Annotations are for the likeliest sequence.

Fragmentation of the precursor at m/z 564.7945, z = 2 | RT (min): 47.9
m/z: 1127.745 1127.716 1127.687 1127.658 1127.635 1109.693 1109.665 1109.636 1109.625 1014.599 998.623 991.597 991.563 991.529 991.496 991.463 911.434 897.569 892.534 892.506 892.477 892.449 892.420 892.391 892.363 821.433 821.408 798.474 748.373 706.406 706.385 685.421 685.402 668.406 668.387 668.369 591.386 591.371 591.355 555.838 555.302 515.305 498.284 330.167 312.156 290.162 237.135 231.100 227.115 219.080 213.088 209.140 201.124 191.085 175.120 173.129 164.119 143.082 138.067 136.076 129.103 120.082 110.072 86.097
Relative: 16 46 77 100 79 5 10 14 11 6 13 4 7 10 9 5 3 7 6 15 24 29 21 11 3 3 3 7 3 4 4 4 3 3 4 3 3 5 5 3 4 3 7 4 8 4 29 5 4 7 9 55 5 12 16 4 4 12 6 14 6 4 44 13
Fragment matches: [(175.120, "y1 +R"), (591.355, "y5"), (706.385, "y6 +D"), (821.408, "y7 +D"), (892.449, "y8 +A"), (991.529, "y9 +V"), (237.135, "b2 +HV"), (290.162, "b3-H2O"), (209.140, "a2"), (110.072, "immonium H"), (120.082, "immonium F")]
Peptide call: HVADDFVAVR (confidence 99%)
Theoretical neutral mass: 1127.5724 Da
Error: +1.9 ppm
Intensity explained: 23%
Cleavages seen: 6 of 9
Protein: Coiled-coil and C2 domain-containing protein 2A (CC2D2A, Q9P2K1)
Taxon: Homo sapiens
Order not fixed by the main ion series: F6-V9

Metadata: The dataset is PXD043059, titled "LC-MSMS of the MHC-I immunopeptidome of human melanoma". The sample comes from Homo sapiens. Experimental condition: extract: MHC class I immunoprecipitated peptides. No protease was added before measurement. Instrument = orbitrap.